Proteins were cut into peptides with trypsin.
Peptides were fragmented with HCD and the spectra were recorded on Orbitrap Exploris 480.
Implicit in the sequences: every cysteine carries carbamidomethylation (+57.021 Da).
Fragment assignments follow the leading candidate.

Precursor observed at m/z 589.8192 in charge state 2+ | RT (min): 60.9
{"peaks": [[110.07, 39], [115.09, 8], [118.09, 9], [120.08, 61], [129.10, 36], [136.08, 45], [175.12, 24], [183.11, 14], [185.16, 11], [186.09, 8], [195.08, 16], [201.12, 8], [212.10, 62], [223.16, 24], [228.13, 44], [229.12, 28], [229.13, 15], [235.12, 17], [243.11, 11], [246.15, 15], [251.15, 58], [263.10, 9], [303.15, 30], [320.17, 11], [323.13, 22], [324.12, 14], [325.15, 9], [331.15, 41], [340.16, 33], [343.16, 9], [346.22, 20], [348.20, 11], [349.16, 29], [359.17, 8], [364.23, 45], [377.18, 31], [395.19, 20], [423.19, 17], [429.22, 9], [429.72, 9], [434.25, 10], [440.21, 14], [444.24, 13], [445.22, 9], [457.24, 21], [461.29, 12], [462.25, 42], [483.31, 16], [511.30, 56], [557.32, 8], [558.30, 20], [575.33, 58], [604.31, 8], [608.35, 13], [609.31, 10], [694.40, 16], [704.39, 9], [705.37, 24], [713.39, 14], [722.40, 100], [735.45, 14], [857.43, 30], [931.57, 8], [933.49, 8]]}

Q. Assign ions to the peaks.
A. immonium H at 110.07; y(1)+ at 118.09; immonium F at 120.08; b(2)-NH3+ at 195.08; b(2)+ at 212.10; int HL-CO at 223.16; y(2)-H2O+ at 228.13; y(2)-NH3+ at 229.12; int PH at 235.12; int NQ at 243.11; y(2)+ at 246.15; int HL at 251.15; b(3)-H2O+ at 331.15; int PNQ at 340.16; y(3)-NH3+ at 343.16; int PHL at 348.20; b(3)+ at 349.16; int FPN at 359.17; int HLI at 364.23; a(4)+ at 434.25; y(4)-NH3+ at 440.21; b(4)-H2O+ at 444.24; b(4)-NH3+ at 445.22; y(4)+ at 457.24; int PHLI at 461.29; b(4)+ at 462.25; int HLIF at 511.30; b(5)-H2O+ at 557.32; b(5)-NH3+ at 558.30; b(5)+ at 575.33; y(5)+ at 604.31; int PHLIF at 608.35; a(6)+ at 694.40; b(6)-H2O+ at 704.39; b(6)-NH3+ at 705.37; b(6)+ at 722.40; b(8)+ at 933.49

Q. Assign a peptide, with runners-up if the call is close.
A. NPHLIFPNQV [99%]

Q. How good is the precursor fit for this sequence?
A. m/z (calc) = 589.8195; error = -0.5 ppm.

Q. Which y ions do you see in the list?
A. y1, y2, y4 and y5.

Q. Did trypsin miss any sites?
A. No site was missed.